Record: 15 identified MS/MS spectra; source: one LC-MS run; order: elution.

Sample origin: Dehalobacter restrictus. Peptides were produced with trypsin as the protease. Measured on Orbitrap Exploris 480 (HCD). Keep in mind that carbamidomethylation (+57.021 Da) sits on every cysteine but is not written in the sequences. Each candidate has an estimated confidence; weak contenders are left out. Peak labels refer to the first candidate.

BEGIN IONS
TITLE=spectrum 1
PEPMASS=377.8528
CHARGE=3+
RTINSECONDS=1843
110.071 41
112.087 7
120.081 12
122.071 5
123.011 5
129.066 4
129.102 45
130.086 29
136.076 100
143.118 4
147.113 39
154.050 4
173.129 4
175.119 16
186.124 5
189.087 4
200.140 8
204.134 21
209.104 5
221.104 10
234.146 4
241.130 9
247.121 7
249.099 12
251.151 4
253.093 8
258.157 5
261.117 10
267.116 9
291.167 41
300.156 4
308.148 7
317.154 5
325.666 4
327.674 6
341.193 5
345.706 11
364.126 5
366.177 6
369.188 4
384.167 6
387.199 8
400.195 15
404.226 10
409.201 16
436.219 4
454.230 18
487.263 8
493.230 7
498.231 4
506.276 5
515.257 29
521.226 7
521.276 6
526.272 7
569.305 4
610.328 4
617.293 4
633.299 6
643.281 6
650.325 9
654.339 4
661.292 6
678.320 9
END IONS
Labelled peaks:
136.076 imm. Y
129.102 y1-H2O
291.167 y3
147.113 y1
130.086 y1-NH3
515.257 b4
204.134 y2
454.230 y4
678.320 b5
650.325 a5
241.130 b2-NH3
387.199 b3
487.263 a4
112.087 imm. R-NH3
661.292 b5-NH3
186.124 y2-H2O
258.157 b2
498.231 b4-NH3
369.188 b3-H2O
436.219 y4-H2O
617.293 y5
Interpretation: TREQYYSGK
ID confidence: 99%
Precursor error: +0.8 ppm | Backbone bonds with an ion: 7 of 8 | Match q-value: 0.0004

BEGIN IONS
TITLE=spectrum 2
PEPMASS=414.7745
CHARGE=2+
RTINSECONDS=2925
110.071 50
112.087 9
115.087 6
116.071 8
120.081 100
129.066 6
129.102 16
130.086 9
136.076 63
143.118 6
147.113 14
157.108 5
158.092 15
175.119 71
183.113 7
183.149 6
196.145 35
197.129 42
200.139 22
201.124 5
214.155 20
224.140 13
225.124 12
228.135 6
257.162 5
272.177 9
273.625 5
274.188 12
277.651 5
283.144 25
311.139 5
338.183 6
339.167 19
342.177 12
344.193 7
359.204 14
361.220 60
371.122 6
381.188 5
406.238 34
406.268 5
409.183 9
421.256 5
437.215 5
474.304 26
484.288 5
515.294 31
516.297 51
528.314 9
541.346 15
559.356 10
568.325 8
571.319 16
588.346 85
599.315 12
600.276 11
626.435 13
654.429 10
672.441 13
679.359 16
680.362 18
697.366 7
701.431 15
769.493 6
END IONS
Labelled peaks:
175.119 y1
541.346 b5
158.092 y1-NH3
672.441 y6
626.435 a6
559.356 y5
654.429 b6
112.087 imm. R-NH3
157.108 y1-H2O
Interpretation: RLTLGLR
ID confidence: 90%
Precursor error: +0.4 ppm | Backbone bonds with an ion: 4 of 6 | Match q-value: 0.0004

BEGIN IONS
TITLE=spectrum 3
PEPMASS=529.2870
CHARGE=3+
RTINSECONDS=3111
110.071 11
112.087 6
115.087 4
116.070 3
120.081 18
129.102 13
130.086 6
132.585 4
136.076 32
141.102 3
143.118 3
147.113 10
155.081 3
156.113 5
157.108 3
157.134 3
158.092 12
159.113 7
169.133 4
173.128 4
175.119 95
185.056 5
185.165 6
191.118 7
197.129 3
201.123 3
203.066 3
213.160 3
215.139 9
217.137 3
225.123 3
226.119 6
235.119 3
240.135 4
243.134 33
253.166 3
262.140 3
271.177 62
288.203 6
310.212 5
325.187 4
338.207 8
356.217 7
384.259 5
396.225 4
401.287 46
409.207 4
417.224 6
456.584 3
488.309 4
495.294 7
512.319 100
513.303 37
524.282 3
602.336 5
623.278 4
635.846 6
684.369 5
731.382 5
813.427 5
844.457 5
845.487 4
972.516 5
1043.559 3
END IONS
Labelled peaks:
120.081 imm. F
129.102 y1-H2O
147.113 y1
191.118 a2
635.846 y12 2+
112.087 imm. R-NH3
130.086 y1-NH3
731.382 y6
684.369 y13 2+
602.336 y5
844.457 y7
972.516 y8
456.584 y13 3+
1043.559 y9
Interpretation: FAPGAVAQLENNARK
ID confidence: 90%
Precursor error: +1.2 ppm | Backbone bonds with an ion: 8 of 14 | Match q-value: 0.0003

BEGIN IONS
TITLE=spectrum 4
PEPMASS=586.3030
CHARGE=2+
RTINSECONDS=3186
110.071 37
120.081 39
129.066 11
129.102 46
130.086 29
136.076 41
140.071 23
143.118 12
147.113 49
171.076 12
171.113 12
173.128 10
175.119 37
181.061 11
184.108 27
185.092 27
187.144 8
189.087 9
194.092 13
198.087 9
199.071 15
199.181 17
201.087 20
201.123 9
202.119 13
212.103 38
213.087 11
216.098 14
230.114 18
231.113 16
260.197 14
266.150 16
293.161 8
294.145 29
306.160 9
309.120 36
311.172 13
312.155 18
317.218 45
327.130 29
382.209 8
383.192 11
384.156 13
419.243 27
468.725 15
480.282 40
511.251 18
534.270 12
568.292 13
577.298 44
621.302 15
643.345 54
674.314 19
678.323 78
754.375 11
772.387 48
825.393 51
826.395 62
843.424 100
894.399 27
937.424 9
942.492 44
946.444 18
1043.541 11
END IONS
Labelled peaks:
843.424 y7
826.395 y7-NH3
643.345 y5
147.113 y1
772.387 y6
129.102 y1-H2O
317.218 y3
942.492 y8
577.298 precursor-H2O 2+
136.076 imm. Y
480.282 y4
212.103 b2-H2O
130.086 y1-NH3
894.399 b8-H2O
201.087 internal-AE
674.314 b6-H2O
312.155 b3-NH3
230.114 b2
511.251 b5-H2O
260.197 y2
202.119 a2
384.156 internal-YYG
311.172 b3-H2O
171.113 internal-VA
143.118 internal-VA-CO
213.087 b2-NH3
754.375 y6-H2O
383.192 b4-NH3
1043.541 y9
173.128 internal-TV-CO
201.123 internal-TV
382.209 b4-H2O
Interpretation: QTVAEYYGLK
ID confidence: 99%
Precursor error: -0.5 ppm | Backbone bonds with an ion: 9 of 9 | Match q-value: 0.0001
Looks chimeric with: ESQFGSDLMR (2+), giving y1 175.119, y2 306.160, y3 419.243, y4 534.270, y5 621.302, y6 678.323, y7 825.393

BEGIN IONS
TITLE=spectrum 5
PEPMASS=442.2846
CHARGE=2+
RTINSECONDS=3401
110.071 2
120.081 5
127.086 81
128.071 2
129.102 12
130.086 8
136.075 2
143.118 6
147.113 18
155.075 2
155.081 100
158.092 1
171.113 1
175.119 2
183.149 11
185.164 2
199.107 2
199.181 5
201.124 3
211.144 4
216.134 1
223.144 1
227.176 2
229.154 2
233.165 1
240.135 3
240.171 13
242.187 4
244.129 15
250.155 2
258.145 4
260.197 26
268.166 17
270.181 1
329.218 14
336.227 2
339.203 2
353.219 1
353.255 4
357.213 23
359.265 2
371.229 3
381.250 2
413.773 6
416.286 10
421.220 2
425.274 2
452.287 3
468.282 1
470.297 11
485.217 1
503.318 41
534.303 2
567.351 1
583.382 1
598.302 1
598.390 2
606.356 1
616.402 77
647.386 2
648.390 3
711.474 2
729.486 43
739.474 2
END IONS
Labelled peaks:
155.081 b2
127.086 a2
616.402 y6
729.486 y7
503.318 y5
260.197 y2
357.213 internal-LSGV
147.113 y1
268.166 b3
244.129 internal-SGV
240.171 a3
129.102 y1-H2O
183.149 internal-PI-CO
416.286 y4
130.086 y1-NH3
413.773 y8 2+
199.181 internal-IL-CO
211.144 internal-PI
258.145 internal-LSG
242.187 y2-H2O
353.255 a4
240.135 internal-LSG-H2O
201.124 internal-LS
371.229 internal-ILSG
227.176 internal-IL
359.265 y3
598.390 y6-H2O
381.250 b4
250.155 b3-H2O
711.474 y7-H2O
270.181 internal-GVI
468.282 b5
567.351 internal-PILSGV
606.356 b7-H2O
Interpretation: GPILSGVIK
ID confidence: 99%
Precursor error: +0.9 ppm | Backbone bonds with an ion: 8 of 8 | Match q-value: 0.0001

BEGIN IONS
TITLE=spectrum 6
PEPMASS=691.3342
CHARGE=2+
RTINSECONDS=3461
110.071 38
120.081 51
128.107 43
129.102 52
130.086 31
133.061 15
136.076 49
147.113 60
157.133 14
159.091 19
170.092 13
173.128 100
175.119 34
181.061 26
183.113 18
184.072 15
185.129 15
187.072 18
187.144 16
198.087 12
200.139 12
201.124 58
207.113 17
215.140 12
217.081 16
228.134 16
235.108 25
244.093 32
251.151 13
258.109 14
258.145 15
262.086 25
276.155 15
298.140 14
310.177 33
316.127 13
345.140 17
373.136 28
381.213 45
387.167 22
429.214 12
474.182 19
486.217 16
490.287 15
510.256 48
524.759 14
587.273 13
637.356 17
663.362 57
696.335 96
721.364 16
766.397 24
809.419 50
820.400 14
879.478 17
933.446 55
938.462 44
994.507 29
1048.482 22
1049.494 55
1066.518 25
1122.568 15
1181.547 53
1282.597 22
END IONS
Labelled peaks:
173.128 a2
696.335 y5
147.113 y1
201.124 b2
1049.494 y8-NH3
1181.547 y9
129.102 y1-H2O
809.419 y6
136.076 imm. Y
510.256 y4
381.213 y3
938.462 y7
310.177 y2
244.093 internal-DQ
130.086 y1-NH3
373.136 internal-DQE
1066.518 y8
235.108 internal-AY
1282.597 y10
387.167 internal-WEA
474.182 internal-TDQE
159.091 imm. W
183.113 b2-H2O
207.113 internal-AY-CO
345.140 internal-TDQ
486.217 internal-DQEI
217.081 internal-TD
298.140 b3-H2O
258.109 internal-QE
524.759 y8-H2O 2+
316.127 internal-WE
429.214 internal-EIW
Interpretation: VTDQEIWEAYK
ID confidence: 99%
Precursor error: -1.7 ppm | Backbone bonds with an ion: 10 of 10 | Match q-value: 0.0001

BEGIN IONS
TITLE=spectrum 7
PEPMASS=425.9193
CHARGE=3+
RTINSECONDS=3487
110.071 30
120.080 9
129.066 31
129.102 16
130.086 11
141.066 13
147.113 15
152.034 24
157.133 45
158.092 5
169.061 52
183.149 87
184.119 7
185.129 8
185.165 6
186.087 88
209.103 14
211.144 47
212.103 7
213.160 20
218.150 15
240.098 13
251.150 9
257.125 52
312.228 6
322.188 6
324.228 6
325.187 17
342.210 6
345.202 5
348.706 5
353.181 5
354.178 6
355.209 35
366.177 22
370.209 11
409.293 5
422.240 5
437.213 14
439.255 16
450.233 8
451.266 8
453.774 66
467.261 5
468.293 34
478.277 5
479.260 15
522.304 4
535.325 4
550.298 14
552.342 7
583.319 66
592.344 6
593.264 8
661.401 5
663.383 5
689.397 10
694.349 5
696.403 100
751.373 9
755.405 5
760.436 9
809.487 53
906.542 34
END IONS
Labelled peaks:
696.403 y6
186.087 b2
183.149 internal-IP-CO
583.319 y5
453.774 y8 2+
809.487 y7
169.061 b2-NH3
257.125 b3
211.144 internal-IP
157.133 internal-AI-CO
355.209 y3
906.542 y8
468.293 y4
110.071 imm. H
366.177 internal-DLH
129.102 y1-H2O
439.255 internal-PLID
218.150 y2
479.260 internal-IDLH
147.113 y1
437.213 internal-DLHA
209.103 internal-HA
240.098 b3-NH3
130.086 y1-NH3
370.209 b4
689.397 internal-PLIDLH
251.150 internal-LH
185.129 internal-AI
450.233 b5-NH3
451.266 y4-NH3
552.342 internal-PLIDL
324.228 internal-IPL
322.188 internal-LHA
467.261 b5
353.181 b4-NH3
158.092 a2
348.706 y6 2+
Interpretation: GQAIPLIDLHAK
ID confidence: 99%
Precursor error: +1.1 ppm | Backbone bonds with an ion: 10 of 11 | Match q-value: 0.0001

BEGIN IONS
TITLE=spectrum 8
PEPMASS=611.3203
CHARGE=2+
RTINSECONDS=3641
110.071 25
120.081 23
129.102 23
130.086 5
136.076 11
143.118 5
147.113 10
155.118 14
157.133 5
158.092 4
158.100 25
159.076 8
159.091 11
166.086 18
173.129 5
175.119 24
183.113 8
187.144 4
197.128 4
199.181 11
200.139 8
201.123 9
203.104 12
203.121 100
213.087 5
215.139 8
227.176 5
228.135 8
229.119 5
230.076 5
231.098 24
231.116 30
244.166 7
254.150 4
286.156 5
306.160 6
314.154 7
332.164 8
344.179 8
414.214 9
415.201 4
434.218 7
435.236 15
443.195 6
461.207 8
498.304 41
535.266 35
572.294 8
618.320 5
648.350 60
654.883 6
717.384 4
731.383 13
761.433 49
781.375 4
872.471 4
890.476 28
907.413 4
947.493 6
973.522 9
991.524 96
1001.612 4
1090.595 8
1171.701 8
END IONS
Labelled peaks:
203.121 a2
991.524 y8
648.350 y5
761.433 y6
535.266 y4
231.116 b2
890.476 y7
231.098 internal-TE
175.119 y1
203.104 internal-TE-CO
199.181 internal-IL-CO
201.123 internal-VT
973.522 y8-H2O
1090.595 y9
332.164 b3
183.113 internal-VT-H2O
215.139 internal-LT
344.179 internal-TEI
461.207 b4
434.218 y3
314.154 b3-H2O
443.195 b4-H2O
306.160 y2
173.129 internal-VT-CO
213.087 internal-TE-H2O
227.176 internal-IL
197.128 internal-LT-H2O
158.092 y1-NH3
187.144 internal-LT-CO
872.471 y7-H2O
Interpretation: MVTEILTQMR
ID confidence: 99%
Precursor error: +0.3 ppm | Backbone bonds with an ion: 9 of 9 | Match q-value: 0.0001

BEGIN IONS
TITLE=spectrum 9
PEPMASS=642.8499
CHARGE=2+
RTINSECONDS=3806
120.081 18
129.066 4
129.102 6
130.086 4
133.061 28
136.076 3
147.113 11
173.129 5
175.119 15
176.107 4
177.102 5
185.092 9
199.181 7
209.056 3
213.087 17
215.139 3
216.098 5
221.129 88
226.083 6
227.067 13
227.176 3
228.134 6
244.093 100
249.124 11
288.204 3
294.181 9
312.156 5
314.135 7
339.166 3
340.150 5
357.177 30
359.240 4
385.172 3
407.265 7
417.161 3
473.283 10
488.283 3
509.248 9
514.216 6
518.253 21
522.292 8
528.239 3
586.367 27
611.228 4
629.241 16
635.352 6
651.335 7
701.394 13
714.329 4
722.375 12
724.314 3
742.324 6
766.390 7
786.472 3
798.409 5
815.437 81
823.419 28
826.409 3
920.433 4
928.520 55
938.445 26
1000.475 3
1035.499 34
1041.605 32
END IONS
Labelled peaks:
244.093 b2
815.437 y7
928.520 y8
1041.605 y9
357.177 b3
586.367 y5
175.119 y1
227.067 b2-NH3
701.394 y6
473.283 y4
199.181 internal-LI-CO
226.083 b2-H2O
228.134 internal-IN
798.409 y7-NH3
340.150 b3-NH3
216.098 a2
359.240 y3
288.204 y2
227.176 internal-LI
339.166 b3-H2O
Interpretation: DQLINDINALR
ID confidence: 99%
Precursor error: +1.5 ppm | Backbone bonds with an ion: 9 of 10 | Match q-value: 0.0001
Looks chimeric with: TFPDTAEDLFK (2+), giving y1 147.113, b2 249.124, y2 294.181, y3 407.265, y4 522.292, y5 651.335, y6 722.375, y7 823.419, y8 938.445, y9 1035.499

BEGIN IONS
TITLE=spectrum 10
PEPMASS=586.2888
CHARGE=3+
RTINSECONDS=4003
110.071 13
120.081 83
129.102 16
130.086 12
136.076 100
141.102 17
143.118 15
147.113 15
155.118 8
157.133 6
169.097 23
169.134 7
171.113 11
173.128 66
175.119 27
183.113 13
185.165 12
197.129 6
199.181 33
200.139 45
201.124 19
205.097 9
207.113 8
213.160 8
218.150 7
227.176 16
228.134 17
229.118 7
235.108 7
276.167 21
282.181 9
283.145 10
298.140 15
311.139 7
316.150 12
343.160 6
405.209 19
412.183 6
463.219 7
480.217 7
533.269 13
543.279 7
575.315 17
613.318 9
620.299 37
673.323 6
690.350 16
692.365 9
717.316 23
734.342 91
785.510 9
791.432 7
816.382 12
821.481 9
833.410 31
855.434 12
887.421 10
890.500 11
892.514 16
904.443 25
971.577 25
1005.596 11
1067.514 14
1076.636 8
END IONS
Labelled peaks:
136.076 imm. Y
734.342 y6
120.081 imm. F
173.128 internal-SL-CO
200.139 a2
620.299 y5
833.410 y7
175.119 y1
904.443 y8
717.316 y6-NH3
276.167 y2
405.209 y3
201.124 internal-SL
228.134 b2
690.350 b6
298.140 internal-LDS-H2O
143.118 internal-AV-CO
1067.514 y9
183.113 internal-SL-H2O
533.269 y4
816.382 y7-NH3
316.150 internal-LDS
171.113 internal-AV
283.145 internal-FY-CO
887.421 y8-NH3
207.113 internal-YA-CO
311.139 internal-FY
235.108 internal-YA
543.279 b5
463.219 internal-DSLF
229.118 internal-LD
412.183 b4-H2O
673.323 b6-NH3
343.160 b3
Interpretation: NLDSLFYAVNSQETR
ID confidence: 99%
Precursor error: +1.0 ppm | Backbone bonds with an ion: 12 of 14 | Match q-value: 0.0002

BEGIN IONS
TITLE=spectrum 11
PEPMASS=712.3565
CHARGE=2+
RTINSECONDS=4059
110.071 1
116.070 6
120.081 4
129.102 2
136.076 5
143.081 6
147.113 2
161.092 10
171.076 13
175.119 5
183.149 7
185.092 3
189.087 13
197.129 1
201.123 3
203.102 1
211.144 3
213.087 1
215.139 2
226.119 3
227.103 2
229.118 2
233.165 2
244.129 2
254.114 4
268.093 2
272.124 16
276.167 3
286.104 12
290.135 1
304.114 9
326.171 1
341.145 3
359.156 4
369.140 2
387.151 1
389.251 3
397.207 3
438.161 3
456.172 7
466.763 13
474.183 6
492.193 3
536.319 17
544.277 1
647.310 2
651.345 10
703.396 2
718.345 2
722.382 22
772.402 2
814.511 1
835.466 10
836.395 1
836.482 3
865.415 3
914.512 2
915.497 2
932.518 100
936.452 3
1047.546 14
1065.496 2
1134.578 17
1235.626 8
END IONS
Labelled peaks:
932.518 y8
722.382 y6
1134.578 y10
536.319 y4
272.124 b3-H2O
1047.546 y9
189.087 b2
171.076 b2-H2O
466.763 y8 2+
286.104 internal-TSD-H2O
161.092 a2
651.345 y5
835.466 y7
304.114 internal-TSD
1235.626 y11
183.149 internal-PI-CO
474.183 b5-H2O
175.119 y1
359.156 b4-H2O
120.081 imm. F
211.144 internal-PI
492.193 b5
276.167 y2
185.092 internal-DP-CO
397.207 internal-DPIA
389.251 y3
915.497 y8-NH3
215.139 internal-LT
914.512 y8-H2O
290.135 b3
203.102 internal-TT
197.129 internal-LT-H2O
326.171 internal-DPI
544.277 internal-PIADF
213.087 internal-DP
Interpretation: STTSDPIADFLTR
ID confidence: 99%
Precursor error: -0.4 ppm | Backbone bonds with an ion: 11 of 12 | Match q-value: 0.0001

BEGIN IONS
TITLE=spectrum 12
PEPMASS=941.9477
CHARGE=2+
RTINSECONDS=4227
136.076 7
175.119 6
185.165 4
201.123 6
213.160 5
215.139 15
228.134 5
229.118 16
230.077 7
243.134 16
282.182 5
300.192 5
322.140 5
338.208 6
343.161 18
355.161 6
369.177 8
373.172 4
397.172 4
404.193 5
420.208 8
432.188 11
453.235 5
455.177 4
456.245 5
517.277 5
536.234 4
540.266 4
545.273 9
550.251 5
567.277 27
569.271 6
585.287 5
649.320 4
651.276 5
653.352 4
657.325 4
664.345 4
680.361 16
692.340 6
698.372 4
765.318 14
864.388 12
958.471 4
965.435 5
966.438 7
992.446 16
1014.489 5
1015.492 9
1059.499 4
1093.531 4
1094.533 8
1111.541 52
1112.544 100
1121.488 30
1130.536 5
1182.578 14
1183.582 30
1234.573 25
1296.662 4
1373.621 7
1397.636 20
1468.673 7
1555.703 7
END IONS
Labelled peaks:
1121.488 y9
1234.573 y10
1397.636 y11
992.446 y8
229.118 b2
765.318 y6
864.388 y7
1468.673 y12
1555.703 y13
136.076 imm. Y
175.119 y1
201.123 a2
300.192 a3
322.140 internal-SAY
651.276 y5
649.320 b6
373.172 internal-DVSA
Interpretation: IDVSAYLEQVNSEMER
ID confidence: 99%
Precursor error: +1.6 ppm | Backbone bonds with an ion: 11 of 15 | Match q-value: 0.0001

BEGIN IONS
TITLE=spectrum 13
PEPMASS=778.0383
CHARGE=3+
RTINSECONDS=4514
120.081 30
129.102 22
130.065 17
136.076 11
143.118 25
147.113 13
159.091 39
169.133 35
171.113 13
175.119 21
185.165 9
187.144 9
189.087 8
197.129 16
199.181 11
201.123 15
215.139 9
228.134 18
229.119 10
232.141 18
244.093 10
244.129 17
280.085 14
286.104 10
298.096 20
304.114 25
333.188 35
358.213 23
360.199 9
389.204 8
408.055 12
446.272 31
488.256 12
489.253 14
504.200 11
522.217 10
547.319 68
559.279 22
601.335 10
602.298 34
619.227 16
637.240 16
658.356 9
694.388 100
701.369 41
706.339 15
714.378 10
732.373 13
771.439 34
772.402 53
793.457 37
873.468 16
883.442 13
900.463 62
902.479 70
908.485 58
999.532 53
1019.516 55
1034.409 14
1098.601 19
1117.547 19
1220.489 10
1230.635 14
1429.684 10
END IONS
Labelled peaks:
900.463 y8
772.402 y7
999.532 y9
701.369 y6
159.091 imm. W
602.298 y5
304.114 b3
175.119 y1
1034.409 b9
883.442 y8-NH3
488.256 y4
1220.489 b10
286.104 b3-H2O
360.199 y3
189.087 b2
Interpretation: STDIQDMQDWIVQAVNQANR
ID confidence: 99%
Precursor error: +0.7 ppm | Backbone bonds with an ion: 12 of 19 | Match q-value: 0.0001

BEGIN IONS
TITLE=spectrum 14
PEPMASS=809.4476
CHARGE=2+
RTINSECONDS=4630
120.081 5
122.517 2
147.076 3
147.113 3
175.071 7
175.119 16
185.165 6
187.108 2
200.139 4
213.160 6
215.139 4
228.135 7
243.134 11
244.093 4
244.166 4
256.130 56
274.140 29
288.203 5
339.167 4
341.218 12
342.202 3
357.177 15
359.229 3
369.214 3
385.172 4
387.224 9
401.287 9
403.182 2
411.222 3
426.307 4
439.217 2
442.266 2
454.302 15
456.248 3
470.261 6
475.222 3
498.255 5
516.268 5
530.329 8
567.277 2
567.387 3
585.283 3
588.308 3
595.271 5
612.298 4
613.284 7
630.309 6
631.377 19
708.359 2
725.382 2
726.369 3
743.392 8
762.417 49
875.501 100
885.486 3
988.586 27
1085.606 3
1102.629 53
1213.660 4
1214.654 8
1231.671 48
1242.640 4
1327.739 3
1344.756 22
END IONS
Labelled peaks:
875.501 y7
256.130 b3-H2O
1102.629 y9
762.417 y6
1231.671 y10
274.140 b3
988.586 y8
1344.756 y11
631.377 y5
175.119 y1
357.177 internal-LEN
341.218 internal-NII
243.134 internal-LE
387.224 b4
401.287 y3
1214.654 y10-NH3
530.329 y4
743.392 b7
228.135 internal-NI
613.284 b6-NH3
175.071 b2
470.261 internal-LENI
185.165 internal-VL-CO
630.309 b6
213.160 internal-VL
288.203 y2
516.268 b5
498.255 b5-H2O
200.139 internal-NI-CO
1213.660 y10-H2O
612.298 b6-H2O
215.139 internal-LE-CO
339.167 internal-LEN-H2O
244.093 internal-EN
342.202 internal-VLE
1085.606 y9-NH3
359.229 a4
475.222 internal-IMTE
369.214 b4-H2O
1327.739 y11-NH3
456.248 internal-VLEN
147.076 a2
726.369 b7-NH3
725.382 b7-H2O
187.108 internal-SV
Interpretation: SSVLENIIMTELIR
ID confidence: 99%
Precursor error: -0.1 ppm | Backbone bonds with an ion: 12 of 13 | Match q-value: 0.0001

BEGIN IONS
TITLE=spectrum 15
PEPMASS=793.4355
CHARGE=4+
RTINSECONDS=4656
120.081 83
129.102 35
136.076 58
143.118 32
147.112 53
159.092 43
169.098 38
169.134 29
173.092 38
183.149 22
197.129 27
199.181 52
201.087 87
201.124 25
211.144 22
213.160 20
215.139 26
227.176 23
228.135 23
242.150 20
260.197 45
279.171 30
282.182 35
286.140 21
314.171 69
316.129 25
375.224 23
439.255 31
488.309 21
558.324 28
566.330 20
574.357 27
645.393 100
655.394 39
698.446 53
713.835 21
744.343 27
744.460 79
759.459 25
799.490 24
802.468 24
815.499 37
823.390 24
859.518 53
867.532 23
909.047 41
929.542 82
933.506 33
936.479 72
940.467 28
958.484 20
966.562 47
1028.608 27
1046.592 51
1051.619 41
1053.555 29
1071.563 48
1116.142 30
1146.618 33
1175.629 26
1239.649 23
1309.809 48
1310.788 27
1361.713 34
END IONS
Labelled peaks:
201.087 b2
314.171 b3
147.112 y1
698.446 y6
859.518 y15 2+
966.562 y17 2+
260.197 y2
909.047 y16 2+
1051.619 y19 2+
173.092 a2
129.102 y1-H2O
439.255 internal-PILD
1116.142 y20 2+
940.467 b9
744.343 b7
759.459 y13 2+
823.390 b8-H2O
799.490 y7
375.224 y3
286.140 internal-VEG
488.309 y4
Interpretation: AEILSDDPVEGLDVSLLQNHLLTPILDIK
ID confidence: 99%
Precursor error: +0.2 ppm | Backbone bonds with an ion: 15 of 28 | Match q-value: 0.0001
Looks chimeric with: GLSGSLSEVQIPALVNAVASLQVK (3+), giving y5 574.357, y6 645.393, y7 744.460, y8 815.499, y9 929.542, b10 958.484, y10 1028.608, b11 1071.563